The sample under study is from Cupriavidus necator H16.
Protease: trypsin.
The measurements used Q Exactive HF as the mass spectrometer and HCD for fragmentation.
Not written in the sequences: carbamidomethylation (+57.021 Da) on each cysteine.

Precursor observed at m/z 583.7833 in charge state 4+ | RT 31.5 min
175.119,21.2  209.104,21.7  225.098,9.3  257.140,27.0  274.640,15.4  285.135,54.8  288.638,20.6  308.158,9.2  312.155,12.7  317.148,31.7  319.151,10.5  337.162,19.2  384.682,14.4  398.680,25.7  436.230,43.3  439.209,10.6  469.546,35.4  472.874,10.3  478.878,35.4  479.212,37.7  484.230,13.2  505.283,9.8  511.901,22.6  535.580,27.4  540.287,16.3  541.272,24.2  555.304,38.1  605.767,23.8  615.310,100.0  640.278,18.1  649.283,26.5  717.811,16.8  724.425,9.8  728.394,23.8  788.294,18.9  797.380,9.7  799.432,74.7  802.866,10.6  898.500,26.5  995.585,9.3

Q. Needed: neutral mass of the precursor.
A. 2331.104 Da = 4 × (m/z − 1.00728).

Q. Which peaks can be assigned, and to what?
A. 175.119 -> y1, 615.310 -> y5, 308.158 -> y5++, 728.394 -> y6, 799.432 -> y7, 898.500 -> y8, 285.135 -> b2, 439.209 -> b4, 288.638 -> b5++, 317.148 -> b6++, 398.680 -> b7++, 605.767 -> b11++, 649.283 -> b12++, 717.811 -> b13++, 478.878 -> b13+++, 511.901 -> b14+++, 802.866 -> b15++, 535.580 -> b15+++, 640.278 -> b12-H2O++, 257.140 -> a2, 225.098 -> SH internal, 312.155 -> PVD internal, 479.212 -> b13+++ 13C

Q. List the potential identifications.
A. HFPGHGYVEADSHVAIPVDER
Reliability: 99%
Alternatives: none close

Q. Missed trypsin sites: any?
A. Missed cleavages: none.

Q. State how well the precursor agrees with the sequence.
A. The theoretical value, m/z 583.7831, yields a relative error of +0.4 ppm.

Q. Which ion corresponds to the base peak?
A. For m/z 615.310, the assignment is y5: the last 5 residues (PVDER), charge 1+.